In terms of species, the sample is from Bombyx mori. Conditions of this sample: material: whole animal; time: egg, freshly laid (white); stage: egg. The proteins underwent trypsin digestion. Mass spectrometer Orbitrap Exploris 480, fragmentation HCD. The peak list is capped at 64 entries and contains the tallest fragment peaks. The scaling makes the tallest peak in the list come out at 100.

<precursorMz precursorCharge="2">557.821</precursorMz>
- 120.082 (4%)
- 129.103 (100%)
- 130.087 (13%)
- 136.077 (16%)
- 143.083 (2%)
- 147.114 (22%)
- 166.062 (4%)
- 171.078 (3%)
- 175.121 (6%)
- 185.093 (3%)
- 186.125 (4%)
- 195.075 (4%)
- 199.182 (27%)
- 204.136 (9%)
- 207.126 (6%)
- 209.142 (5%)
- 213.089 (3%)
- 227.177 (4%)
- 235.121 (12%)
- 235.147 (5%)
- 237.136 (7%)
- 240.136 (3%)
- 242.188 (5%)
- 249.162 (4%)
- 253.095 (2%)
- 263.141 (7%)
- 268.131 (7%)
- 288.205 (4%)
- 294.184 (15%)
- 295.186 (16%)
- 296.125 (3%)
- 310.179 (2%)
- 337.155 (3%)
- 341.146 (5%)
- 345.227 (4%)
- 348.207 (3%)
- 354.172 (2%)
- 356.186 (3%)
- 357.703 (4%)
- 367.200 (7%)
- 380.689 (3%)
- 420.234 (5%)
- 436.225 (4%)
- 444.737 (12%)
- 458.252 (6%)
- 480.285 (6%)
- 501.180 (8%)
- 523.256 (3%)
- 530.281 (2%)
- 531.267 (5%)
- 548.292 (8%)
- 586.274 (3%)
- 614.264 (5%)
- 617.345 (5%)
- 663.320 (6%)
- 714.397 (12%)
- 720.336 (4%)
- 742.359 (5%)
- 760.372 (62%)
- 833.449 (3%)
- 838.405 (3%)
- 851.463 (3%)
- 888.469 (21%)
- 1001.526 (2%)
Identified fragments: y1-H2O at 129.103 | y1-NH3 at 130.087 | y1 at 147.114 | a2 at 199.182 | b2 at 227.177 | y2-H2O at 242.188 | internal PDQ at 341.146 | b6^2 at 348.207 | y6^2 at 380.689 | y3 at 420.234 | y7-NH3^2 at 436.225 | y7^2 at 444.737 | internal PDQC(cam) at 501.180 | y4-H2O at 530.281 | y4-NH3 at 531.267 | y4 at 548.292 | internal PDQC(cam)I at 614.264 | y5 at 663.320 | y6-H2O at 742.359 | y6 at 760.372 | y7 at 888.469
Sequences that fit:
* IIKPDQC(cam)IK (prob. 0.99)
Formula: C49H87N13O14S
Share of listed intensity explained: 59%
Bonds covered: 6 of 8
Taxon: Bombyx mori
Residues the ladder does not order: C7-I8